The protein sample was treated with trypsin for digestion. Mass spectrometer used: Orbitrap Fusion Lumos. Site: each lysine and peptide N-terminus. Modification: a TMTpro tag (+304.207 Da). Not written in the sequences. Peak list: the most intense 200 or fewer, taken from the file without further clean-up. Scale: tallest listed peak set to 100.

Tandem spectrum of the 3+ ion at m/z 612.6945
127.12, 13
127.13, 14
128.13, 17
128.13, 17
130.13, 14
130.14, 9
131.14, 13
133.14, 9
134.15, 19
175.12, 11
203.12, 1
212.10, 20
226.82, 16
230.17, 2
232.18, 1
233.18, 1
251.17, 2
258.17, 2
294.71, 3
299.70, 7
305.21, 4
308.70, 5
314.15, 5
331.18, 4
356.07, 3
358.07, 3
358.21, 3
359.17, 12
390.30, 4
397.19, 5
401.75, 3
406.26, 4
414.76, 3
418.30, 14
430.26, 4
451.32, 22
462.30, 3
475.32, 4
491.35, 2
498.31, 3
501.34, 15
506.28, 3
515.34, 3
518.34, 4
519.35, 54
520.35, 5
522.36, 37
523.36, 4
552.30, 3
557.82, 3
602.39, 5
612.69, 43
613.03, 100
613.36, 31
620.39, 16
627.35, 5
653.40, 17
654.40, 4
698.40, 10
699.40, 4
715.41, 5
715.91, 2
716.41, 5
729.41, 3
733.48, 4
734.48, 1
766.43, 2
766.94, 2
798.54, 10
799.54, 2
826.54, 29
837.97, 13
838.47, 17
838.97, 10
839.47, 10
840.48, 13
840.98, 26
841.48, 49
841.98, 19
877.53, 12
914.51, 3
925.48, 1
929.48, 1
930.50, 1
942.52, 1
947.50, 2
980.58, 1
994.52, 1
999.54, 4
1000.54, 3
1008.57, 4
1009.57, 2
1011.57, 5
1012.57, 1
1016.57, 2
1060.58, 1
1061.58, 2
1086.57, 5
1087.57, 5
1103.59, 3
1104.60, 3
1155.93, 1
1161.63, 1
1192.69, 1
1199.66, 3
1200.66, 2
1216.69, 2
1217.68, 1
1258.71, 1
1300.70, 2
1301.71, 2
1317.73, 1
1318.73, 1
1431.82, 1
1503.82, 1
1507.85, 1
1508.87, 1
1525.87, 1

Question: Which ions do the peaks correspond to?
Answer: 519.35 = b2; 612.69 = p³⁺; 134.15 = reporter ion; 128.13 = reporter ion; 128.13 = reporter ion; 620.39 = b3; 501.34 = b2-H2O; 127.13 = reporter ion; 130.13 = reporter ion; 127.12 = reporter ion; 131.14 = reporter ion; 877.53 = b6; 175.12 = y1; 698.40 = y6-NH3; 133.14 = reporter ion; 130.14 = reporter ion; 1086.57 = y10-NH3; 520.35 = b2 iso1; 715.41 = y6; 627.35 = y5-NH3; 602.39 = b3-H2O; 1087.57 = y10-NH3 iso1; 699.40 = y6-NH3 iso1; 305.21 = cleaved tag; 733.48 = b4; 1008.57 = b7; 406.26 = b1; 999.54 = y9-NH3; 1103.59 = y10; 515.34 = y4; 498.31 = y4-NH3; 552.30 = y10²⁺; 1000.54 = y9-NH3 iso1; 1199.66 = y11-NH3; 1104.60 = y10 iso1; 358.21 = y6²⁺; 414.76 = y7²⁺; 1301.71 = y12-NH3 iso1; 1009.57 = b7 iso1; 1200.66 = y11-NH3 iso1; 1016.57 = y9; 491.35 = a2; 1300.70 = y12-NH3; 258.17 = y4²⁺; 1216.69 = y11; 1317.73 = y12; 980.58 = a7; 942.52 = y8-NH3; 1217.68 = y11 iso1; 734.48 = b4 iso1; 1318.73 = y12 iso1; 1192.69 = b9

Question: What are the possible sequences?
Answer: TLTLSGMLAEAIRR
Match confidence: confident
Other contenders: none

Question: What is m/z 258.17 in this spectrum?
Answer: mz=258.17; ion=y4²⁺; description=the last 4 residues (AIRR), charge 2+

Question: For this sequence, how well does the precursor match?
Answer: Since the calculated m/z is 612.6947, the error works out to -0.4 ppm.

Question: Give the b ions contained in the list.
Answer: b1, b2, b3, b4, b6, b7 and b9.